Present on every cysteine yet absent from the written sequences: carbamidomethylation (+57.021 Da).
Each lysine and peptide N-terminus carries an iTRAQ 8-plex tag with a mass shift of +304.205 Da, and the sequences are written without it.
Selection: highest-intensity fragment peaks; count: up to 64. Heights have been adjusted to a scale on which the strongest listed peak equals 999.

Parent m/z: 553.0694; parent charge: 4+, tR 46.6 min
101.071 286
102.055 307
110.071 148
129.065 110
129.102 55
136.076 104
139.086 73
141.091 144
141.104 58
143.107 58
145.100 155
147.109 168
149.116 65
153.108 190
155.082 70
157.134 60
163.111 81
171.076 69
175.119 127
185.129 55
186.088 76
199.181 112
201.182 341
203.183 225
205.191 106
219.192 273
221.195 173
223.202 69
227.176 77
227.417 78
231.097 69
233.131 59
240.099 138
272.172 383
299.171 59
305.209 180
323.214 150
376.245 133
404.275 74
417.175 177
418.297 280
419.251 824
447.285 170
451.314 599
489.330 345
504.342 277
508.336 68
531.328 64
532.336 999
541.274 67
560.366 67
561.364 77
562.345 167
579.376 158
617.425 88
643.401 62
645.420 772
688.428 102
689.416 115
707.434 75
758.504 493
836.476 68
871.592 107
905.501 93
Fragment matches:
101.07: Q immonium
102.06: E immonium
157.13: int LA-28
185.13: int LA
186.09: int AN
199.18: int LL-28
227.18: int LL
231.10: int TE
299.17: int LAN
305.21: intact tag
419.25: b1
451.31: y1
504.34: a2
532.34: b2
561.36: y2-18
562.35: y2-17
579.38: y2
617.43: a3
645.42: b3
689.42: y3-18
707.43: y3
758.50: b4
836.48: y4
871.59: b5
Candidate peptides:
1. NLLLLANSTEEQQK: 0.99
Modifications: only the fixed ones | Calculated monoisotopic mass: 2208.2575 Da | Precursor mass error: -4.1 ppm | Matched intensity: 53% | Bond coverage: 9 of 13 | Protein match: Rho-associated protein kinase (ROCK2, A0A452EFS7) | Measured neutral mass: 2208.248 Da | Order not shown by the fragments: A6-E10

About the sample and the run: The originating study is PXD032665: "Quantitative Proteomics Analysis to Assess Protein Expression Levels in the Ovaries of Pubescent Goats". The material is from Capra hircus. The digesting enzyme was trypsin. Acquisition instrument: Q Exactive HF.